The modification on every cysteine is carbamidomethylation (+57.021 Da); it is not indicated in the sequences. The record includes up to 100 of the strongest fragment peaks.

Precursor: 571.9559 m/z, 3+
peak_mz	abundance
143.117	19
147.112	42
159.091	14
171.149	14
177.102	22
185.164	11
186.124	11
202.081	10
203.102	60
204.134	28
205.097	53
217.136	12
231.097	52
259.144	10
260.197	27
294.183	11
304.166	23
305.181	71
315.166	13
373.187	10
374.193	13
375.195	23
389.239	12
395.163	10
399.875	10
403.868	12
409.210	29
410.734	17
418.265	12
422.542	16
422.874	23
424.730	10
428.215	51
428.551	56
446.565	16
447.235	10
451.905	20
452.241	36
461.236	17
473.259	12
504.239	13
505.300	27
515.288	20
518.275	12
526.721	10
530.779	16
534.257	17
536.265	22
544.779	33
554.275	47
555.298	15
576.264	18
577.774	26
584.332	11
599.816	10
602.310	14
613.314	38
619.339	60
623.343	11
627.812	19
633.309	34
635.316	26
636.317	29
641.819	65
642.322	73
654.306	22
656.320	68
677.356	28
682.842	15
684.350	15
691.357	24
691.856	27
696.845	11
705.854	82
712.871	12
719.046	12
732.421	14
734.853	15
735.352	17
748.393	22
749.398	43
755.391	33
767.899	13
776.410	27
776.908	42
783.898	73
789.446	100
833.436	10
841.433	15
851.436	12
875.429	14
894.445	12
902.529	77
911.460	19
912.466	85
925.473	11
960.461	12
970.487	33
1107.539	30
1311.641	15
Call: FGVVGFHESLS[Formyl]HELK, moderate; or FGVVGFHES[Formyl]LSHELK, very low
Precursor neutral mass: 1712.846 Da
Ion assignments under the best match: y1 at 147.112, a2 at 177.102, b2 at 205.097, y2 at 260.197, b3 at 304.166, y3 at 389.239, b8-H2O++ at 428.215, y9++ at 554.275, y10++ at 627.812, b12-H2O++ at 654.306, y11++ at 656.320, y12-H2O++ at 696.845, y12++ at 705.854, y13++ at 755.391, y14++ at 783.898, y7 at 841.433, b9 at 960.461, y8 at 970.487, y9 at 1107.539, y11 at 1311.641

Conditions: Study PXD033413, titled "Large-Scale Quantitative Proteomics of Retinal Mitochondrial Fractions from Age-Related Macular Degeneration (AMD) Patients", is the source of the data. In terms of species, the sample is from Homo sapiens. Sample conditions: material: retinal pigment epithelium, organelle-enriched fraction; clinical group: early AMD (Minnesota Grading System stage 2). Digestion protease: trypsin. Instrument used: Orbitrap Fusion Lumos.